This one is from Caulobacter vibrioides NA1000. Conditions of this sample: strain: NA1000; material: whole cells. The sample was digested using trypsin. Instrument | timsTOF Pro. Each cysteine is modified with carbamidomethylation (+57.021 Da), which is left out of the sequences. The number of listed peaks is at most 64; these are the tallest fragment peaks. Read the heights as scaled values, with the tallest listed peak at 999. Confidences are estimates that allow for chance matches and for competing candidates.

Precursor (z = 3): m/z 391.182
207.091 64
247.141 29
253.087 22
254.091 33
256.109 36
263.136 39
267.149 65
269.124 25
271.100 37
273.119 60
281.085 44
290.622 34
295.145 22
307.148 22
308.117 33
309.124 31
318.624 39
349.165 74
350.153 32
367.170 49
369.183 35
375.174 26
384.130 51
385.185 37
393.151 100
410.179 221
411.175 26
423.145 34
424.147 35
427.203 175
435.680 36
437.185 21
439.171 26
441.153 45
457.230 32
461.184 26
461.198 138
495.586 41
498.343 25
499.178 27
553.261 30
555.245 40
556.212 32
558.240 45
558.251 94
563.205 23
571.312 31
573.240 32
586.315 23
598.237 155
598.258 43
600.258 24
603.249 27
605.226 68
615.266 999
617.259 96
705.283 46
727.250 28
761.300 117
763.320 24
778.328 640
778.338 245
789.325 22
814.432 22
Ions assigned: 427.203 is y3 +HDR | 558.240 is y4 +M | 615.266 is y5 +G | 778.328 is y6 +Y | 295.145 is b2 +FF | 273.119 is y2-NH3 | 410.179 is y3-NH3 | 598.237 is y5-NH3 | 761.300 is y6-NH3 | 267.149 is a2 | 385.185 is p-H2O+++ | 247.141 is int. FV | 263.136 is int. VY | 384.130 is int. MHD | 441.153 is int. GMHD
Rank 1: FFVYGMHDR
Certainty: confident
Modifications: none | Calculated mass: 1170.5280 Da | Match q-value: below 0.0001 | Protein's organism: Caulobacter vibrioides | Order taken from the database: H7-R9